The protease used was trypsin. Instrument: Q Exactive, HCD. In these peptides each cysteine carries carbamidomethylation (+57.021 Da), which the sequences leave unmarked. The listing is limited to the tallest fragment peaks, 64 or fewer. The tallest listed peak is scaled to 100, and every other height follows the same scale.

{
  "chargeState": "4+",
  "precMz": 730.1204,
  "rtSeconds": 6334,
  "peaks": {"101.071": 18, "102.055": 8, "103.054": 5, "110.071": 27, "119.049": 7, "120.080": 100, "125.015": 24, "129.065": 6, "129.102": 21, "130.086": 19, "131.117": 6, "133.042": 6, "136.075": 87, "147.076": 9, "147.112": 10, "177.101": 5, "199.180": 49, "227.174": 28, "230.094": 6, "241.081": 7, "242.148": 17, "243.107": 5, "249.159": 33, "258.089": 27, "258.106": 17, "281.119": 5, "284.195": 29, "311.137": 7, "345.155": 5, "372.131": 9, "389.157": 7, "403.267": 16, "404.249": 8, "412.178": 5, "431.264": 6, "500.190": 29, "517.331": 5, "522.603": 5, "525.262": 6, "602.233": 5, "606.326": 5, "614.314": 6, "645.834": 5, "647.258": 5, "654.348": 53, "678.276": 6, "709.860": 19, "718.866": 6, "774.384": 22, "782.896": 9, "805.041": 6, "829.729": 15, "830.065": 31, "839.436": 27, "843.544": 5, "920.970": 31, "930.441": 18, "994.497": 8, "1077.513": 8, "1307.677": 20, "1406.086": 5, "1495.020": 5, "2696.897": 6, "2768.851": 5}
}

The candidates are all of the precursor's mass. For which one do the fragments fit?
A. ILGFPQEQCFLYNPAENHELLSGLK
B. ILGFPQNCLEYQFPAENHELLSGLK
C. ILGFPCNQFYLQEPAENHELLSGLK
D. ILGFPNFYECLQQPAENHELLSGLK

Option C. Matched b and y ion counts: 9 for A, 11 for B, 17 for C and 9 for D.

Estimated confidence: 99%
Annotation: 101.07 [Q immonium], 102.06 [E immonium], 110.07 [H immonium], 120.08 [F immonium], 129.10 [y1-H2O], 130.09 [y1-NH3], 133.04 [C(cam) immonium], 136.08 [Y immonium], 147.11 [y1], 199.18 [a2], 227.17 [b2], 230.09 [internal PC-CO], 242.15 [internal LQ], 243.11 [internal NQ], 258.09 [internal PC], 258.11 [internal QE], 284.20 [b3], 311.14 [internal FY], 372.13 [internal PCN], 403.27 [a4], 404.25 [y4], 412.18 [internal PAEN], 431.26 [b4], 500.19 [internal PCNQ], 517.33 [y5], 614.31 [y16^3], 645.83 [y12-NH3^2], 647.26 [internal PCNQF], 654.35 [y12^2], 678.28 [internal PAENHE], 709.86 [y13-H2O^2], 718.87 [y13^2], 774.38 [y14-NH3^2], 782.90 [y14^2], 829.73 [y21^3], 830.07 [y21^3+i], 839.44 [y15^2], 920.97 [y16^2], 930.44 [b8], 994.50 [y17^2], 1077.51 [b9], 1307.68 [y12]